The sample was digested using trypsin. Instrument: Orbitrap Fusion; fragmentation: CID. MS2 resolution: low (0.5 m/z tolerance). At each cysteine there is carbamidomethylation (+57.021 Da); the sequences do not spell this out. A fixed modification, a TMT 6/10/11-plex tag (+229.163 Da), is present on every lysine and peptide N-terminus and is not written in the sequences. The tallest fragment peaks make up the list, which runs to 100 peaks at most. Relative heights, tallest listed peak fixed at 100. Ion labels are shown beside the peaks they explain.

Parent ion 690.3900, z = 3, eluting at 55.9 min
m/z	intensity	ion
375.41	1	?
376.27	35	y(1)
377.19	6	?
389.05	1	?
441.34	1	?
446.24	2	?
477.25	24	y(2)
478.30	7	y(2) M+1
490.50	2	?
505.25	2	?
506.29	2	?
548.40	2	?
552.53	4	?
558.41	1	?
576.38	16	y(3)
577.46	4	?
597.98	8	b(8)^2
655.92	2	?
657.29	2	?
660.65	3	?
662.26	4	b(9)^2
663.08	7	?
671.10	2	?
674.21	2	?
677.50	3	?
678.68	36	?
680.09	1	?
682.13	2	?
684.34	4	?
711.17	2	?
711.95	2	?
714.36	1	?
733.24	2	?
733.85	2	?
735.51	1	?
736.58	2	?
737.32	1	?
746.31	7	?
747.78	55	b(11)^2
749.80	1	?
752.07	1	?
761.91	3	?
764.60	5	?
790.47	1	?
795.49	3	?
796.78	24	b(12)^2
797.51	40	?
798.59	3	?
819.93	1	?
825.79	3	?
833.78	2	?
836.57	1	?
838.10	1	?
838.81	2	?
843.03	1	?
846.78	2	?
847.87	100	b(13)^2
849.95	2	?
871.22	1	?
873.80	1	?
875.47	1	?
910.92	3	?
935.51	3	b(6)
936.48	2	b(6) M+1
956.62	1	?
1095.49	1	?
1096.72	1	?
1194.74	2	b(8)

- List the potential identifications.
  FLSCVVCVEGIVTK, very high, 99%

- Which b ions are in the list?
  b6, b8, b9, b11, b12 and b13.

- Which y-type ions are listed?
  y1, y2 and y3.

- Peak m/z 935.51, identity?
  It is b(6) at m/z 935.51: the first 6 residues (FLSCVV), charge 1+.

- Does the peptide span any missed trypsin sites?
  Missed sites: 0.